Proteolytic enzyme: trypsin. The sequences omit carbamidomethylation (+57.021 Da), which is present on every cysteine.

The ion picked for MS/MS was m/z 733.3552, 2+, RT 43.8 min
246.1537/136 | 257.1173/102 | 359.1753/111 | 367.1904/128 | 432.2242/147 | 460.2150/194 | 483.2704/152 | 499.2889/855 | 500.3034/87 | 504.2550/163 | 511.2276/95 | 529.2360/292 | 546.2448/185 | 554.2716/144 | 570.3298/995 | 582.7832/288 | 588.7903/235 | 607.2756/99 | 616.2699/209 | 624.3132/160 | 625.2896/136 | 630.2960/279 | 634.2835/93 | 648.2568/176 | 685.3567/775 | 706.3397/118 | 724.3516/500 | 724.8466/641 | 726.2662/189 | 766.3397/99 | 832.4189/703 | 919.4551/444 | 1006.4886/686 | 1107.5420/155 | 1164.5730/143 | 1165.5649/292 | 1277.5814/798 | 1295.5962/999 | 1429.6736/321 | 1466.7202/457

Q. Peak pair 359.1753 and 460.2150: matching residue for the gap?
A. The spacing of 101.0397 matches threonine (T), whose residue mass is 101.0477.

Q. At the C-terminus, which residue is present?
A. Arginine [R].

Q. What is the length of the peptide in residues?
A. The peptide has 15 residues.

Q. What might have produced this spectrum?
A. GIMGTSSFDAPGVAR, 99%

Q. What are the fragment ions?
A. 246.1537 y2, 359.1753 b4, 432.2242 a5, 460.2150 b5, 499.2889 y5, 529.2360 b6-H2O, 554.2716 y11++, 570.3298 y6, 582.7832 y12++, 616.2699 b7-H2O, 634.2835 b7, 685.3567 y7, 724.3516 prec-H2O++, 724.8466 prec-NH3++, 832.4189 y8, 919.4551 y9, 1006.4886 y10, 1107.5420 y11, 1164.5730 y12, 1277.5814 y13-H2O, 1295.5962 y13

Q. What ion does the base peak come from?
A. The ion y13 accounts for m/z 1295.5962: the last 13 residues (MGTSSFDAPGVAR), charge 1+.

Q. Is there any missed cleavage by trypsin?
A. None.

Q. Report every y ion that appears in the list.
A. y2, y5, y6, y7, y8, y9, y10, y11, y12 and y13.